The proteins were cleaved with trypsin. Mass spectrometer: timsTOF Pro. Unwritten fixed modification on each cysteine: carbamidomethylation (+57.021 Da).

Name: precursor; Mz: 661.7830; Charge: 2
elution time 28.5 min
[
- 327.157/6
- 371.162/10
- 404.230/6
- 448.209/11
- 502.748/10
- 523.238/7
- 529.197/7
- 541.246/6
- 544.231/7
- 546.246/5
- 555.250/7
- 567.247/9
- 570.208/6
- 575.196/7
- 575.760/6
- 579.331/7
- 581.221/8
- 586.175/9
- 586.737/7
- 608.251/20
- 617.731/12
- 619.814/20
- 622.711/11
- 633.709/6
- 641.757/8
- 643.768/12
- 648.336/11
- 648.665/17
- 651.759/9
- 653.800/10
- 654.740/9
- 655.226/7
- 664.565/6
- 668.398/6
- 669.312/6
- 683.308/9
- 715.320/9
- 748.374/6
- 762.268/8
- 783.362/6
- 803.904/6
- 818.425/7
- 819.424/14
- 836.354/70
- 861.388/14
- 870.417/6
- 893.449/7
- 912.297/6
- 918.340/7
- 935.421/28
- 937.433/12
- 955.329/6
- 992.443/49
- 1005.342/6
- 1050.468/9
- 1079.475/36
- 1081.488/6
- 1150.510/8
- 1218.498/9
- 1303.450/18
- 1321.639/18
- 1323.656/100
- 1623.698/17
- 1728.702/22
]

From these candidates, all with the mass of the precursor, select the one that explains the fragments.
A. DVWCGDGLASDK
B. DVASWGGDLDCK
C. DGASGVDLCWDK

Choice C (DGASGVDLCWDK). b and y ion matches: 0 for A, 0 for B and 8 for C.

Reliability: very strong
Peak identities: 608.251 y4, 836.354 y6, 935.421 y7, 992.443 y8, 1079.475 y9, 1150.510 y10, 575.760 y10++, 715.320 b8, 567.247 y10-NH3++